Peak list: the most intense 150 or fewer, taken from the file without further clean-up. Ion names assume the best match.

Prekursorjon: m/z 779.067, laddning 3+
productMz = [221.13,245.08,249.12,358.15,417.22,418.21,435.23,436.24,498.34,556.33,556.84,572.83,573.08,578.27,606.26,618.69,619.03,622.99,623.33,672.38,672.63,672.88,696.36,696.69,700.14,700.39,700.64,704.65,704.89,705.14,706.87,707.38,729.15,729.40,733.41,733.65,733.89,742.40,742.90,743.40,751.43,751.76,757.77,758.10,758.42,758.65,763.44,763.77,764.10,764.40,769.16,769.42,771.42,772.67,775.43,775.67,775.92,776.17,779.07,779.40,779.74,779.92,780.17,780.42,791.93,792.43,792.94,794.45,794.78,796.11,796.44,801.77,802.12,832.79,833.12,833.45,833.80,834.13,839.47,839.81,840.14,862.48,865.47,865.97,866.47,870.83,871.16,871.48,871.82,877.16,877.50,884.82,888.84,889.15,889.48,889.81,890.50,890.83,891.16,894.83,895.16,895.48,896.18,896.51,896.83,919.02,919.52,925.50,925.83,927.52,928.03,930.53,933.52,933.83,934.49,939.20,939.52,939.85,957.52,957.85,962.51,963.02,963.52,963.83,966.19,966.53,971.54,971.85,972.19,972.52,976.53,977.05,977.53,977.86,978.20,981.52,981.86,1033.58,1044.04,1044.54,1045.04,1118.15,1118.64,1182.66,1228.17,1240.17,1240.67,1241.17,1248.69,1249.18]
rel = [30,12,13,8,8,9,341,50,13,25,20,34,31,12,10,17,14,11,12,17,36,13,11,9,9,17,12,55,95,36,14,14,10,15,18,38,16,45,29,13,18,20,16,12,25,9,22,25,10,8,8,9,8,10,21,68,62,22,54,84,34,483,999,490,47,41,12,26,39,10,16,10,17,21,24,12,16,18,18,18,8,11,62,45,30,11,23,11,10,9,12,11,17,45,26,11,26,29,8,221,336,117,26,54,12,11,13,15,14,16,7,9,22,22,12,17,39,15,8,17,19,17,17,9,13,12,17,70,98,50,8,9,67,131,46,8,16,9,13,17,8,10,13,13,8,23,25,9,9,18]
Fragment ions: 221.13 -> a2 | 249.12 -> b2 | 498.34 -> y4 | 556.33 -> y9^2 | 578.27 -> a5 | 606.26 -> b5 | 696.36 -> y18^3 | 696.69 -> y18^3 13C | 706.87 -> y12^2 | 733.89 -> y13-17^2 | 742.40 -> y13^2 | 742.90 -> y13^2 13C | 743.40 -> y13^2 13C2 | 779.07 -> parent^3 | 779.40 -> parent^3 13C | 779.74 -> parent^3 13C2 | 791.93 -> y14^2 | 792.43 -> y14^2 13C | 865.47 -> y15^2 | 865.97 -> y15^2 13C | 866.47 -> y15^2 13C2 | 962.51 -> y17^2 | 963.02 -> y17^2 13C | 963.52 -> y17^2 13C2 | 1044.04 -> y18^2 | 1044.54 -> y18^2 13C | 1045.04 -> y18^2 13C2
Best candidate: TFYGHFVAGEDQESIRPLIR
Conf.: probable
Formula: C106H159N29O31
Theoretical neutral mass: 2334.1757 Da
Share of listed intensity explained: 12%
Cleavages seen: 8 of 19
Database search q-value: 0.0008
Protein: Proline dehydrogenase (Prodh, F1MAR6)
Measured neutral mass: 2334.179 Da
Order not fixed by the main ion series: T1-F2, G4-H5, G9-D11, Q12-R16, P17-R20

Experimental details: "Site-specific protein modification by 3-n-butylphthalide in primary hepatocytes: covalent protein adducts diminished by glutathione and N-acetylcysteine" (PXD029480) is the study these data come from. The material is from Rattus norvegicus. Primary rat hepatocyte proteins digested and analysed by LC-MS/MS on a Q Exactive HF-X to identify 3-OH-NBP-modified Cys, Lys and Ser sites. Proteolysis: trypsin. The instrument was Q Exactive HF-X.